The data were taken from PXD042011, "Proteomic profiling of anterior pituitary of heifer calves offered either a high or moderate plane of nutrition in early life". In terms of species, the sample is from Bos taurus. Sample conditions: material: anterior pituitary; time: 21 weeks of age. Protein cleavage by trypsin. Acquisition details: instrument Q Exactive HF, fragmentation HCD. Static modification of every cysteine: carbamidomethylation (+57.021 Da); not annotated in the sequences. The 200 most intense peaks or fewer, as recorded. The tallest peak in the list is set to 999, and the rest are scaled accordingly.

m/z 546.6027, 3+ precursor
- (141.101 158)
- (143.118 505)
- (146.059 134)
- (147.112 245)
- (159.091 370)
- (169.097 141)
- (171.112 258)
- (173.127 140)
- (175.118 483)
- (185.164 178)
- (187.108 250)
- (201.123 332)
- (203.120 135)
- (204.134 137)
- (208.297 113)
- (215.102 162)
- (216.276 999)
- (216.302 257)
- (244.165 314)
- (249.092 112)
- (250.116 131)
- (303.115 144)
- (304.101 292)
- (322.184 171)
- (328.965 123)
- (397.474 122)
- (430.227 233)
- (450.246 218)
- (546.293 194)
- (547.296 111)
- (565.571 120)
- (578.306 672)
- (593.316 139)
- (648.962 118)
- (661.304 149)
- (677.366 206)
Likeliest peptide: VAWDISDSSVQQFR 90%
Formula: C72H108N20O24 | Calculated monoisotopic mass: 1636.7845 Da | Precursor error: +1.1 ppm | Intensity explained: 34% | Cleavages seen: 6 of 13 | Protein: Collagen alpha-1(XIV) chain (COL14A1, E1BA17) | Protein positions: 762-775 | Taxon: Bos taurus
Annotated peaks:
y1 175.118
y2 322.184
y3 450.246
y4 578.306
y5 677.366
b2 171.112
a2 143.118
immonium W 159.091